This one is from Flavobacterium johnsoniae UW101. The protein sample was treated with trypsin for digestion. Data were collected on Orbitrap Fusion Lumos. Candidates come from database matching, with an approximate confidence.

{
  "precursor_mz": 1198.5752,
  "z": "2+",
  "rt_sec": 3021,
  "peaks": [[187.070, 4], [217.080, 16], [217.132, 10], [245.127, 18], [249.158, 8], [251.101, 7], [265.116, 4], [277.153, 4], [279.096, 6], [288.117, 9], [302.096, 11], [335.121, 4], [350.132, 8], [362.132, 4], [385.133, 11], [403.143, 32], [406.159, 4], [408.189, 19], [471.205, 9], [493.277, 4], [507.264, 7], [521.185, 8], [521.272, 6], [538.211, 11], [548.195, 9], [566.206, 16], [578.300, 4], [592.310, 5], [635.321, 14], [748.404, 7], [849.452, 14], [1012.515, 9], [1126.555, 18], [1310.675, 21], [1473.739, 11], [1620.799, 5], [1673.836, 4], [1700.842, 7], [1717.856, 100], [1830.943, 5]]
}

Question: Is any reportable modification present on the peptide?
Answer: None to report.

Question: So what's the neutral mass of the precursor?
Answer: 2395.136 Da, i.e. (m/z − 1.00728) × 2.

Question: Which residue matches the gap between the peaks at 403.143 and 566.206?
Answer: Observed 163.063, residue mass 163.063, matched to tyrosine (Y).

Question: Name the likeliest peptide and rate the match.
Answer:
1. TDADYIPFYIANYTLGAGFAGR (secure, 99%)

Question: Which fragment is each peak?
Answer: 1717.86 y16 | 403.14 b4 | 1310.68 y13 | 408.19 internal PFY | 1126.56 y11 | 245.13 internal PF | 566.21 b5 | 217.08 b2 | 849.45 y9 | 635.32 y7 | 538.21 a5 | 1473.74 y14 | 302.10 internal DAD | 385.13 b4-18 | 217.13 internal PF-28 | 548.20 b5-18 | 1012.52 y10 | 288.12 b3 | 350.13 internal ADY | 249.16 internal YI-28 | 748.40 y8 | 1700.84 y16-17 | 507.26 y5 | 251.10 internal DY-28 | 521.27 internal YIPF | 279.10 internal DY | 1620.80 y15 | 1830.94 y17 | 592.31 internal PFYIA | 277.15 internal YI | 578.30 y6 | 187.07 internal DA | 265.12 internal YT

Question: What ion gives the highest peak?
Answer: m/z 1717.856 is due to y16, that is, the last 16 residues (PFYIANYTLGAGFAGR), charge 1+.

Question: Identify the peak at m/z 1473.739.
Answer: It is y14 at m/z 1473.739: the last 14 residues (YIANYTLGAGFAGR), charge 1+.